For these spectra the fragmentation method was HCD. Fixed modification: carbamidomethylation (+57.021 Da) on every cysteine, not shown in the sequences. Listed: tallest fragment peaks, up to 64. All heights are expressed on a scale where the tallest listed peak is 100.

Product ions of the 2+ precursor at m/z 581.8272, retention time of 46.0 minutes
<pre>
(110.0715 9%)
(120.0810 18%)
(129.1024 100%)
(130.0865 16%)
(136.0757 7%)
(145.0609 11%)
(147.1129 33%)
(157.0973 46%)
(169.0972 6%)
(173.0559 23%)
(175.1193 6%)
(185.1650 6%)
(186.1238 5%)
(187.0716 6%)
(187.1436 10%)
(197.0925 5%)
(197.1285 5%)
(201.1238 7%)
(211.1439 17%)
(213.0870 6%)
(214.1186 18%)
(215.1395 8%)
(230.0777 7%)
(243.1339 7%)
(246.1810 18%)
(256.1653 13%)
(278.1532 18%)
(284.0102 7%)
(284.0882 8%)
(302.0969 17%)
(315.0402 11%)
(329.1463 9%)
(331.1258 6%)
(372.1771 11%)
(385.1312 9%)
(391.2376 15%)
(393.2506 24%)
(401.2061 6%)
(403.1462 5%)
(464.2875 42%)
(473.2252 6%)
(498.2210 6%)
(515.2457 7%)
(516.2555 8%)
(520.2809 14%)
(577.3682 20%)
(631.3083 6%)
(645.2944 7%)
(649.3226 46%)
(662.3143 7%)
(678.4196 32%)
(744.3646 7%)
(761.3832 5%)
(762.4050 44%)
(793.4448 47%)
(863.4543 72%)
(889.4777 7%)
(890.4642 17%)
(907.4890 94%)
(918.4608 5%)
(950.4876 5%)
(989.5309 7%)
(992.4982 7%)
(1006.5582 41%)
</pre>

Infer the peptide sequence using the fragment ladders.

Charge 2+ and m/z 581.8272 put the neutral mass of the precursor at 1161.640 Da.

y ladder, starting at 19.018 for water plus a proton, read from the C-terminus:
y1 147.1129: +128.0951 = K
y2 246.1810: +99.0681 = V
y3 393.2506: +147.0696 = F
y4 464.2875: +71.0369 = A
y5 577.3682: +113.0807 = L/I
y6 678.4196: +101.0514 = T
y7 793.4448: +115.0252 = D
y8 907.4890: +114.0442 = N
y9 1006.5582: +99.0692 = V
Subtract the last y ion from the whole peptide (MH+): 156.09 = a gap, perhaps R, or G + V

Starting from a proton (1.007), the b series reads from the N-terminus:
b 157.0973: +156.0900 = a gap, perhaps R, or G + V
b 256.1653: +99.0680 = V

Partial sequence: [156.0900]VNDTLAFVK. Read L as L or I.

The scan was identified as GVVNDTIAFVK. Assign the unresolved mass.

Gap 156.0900 -> GV (156.090)
The whole peptide comes to 1161.639 Da, against 1161.640 measured.

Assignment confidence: 99%
Explained peaks: 120.08 = imm F; 129.10 = a2; 130.09 = y1-NH3; 147.11 = y1; 157.10 = b2; 186.12 = internal VN-CO; 187.14 = internal TI-CO; 197.13 = internal TI-H2O; 214.12 = internal VN; 215.14 = internal TI; 230.08 = internal ND; 246.18 = y2; 256.17 = b3; 329.15 = internal VND; 331.13 = internal NDT; 393.25 = y3; 401.21 = internal DTIA; 464.29 = y4; 577.37 = y5; 678.42 = y6; 793.44 = y7; 889.48 = y8-H2O; 890.46 = y8-NH3; 907.49 = y8; 989.53 = y9-NH3; 1006.56 = y9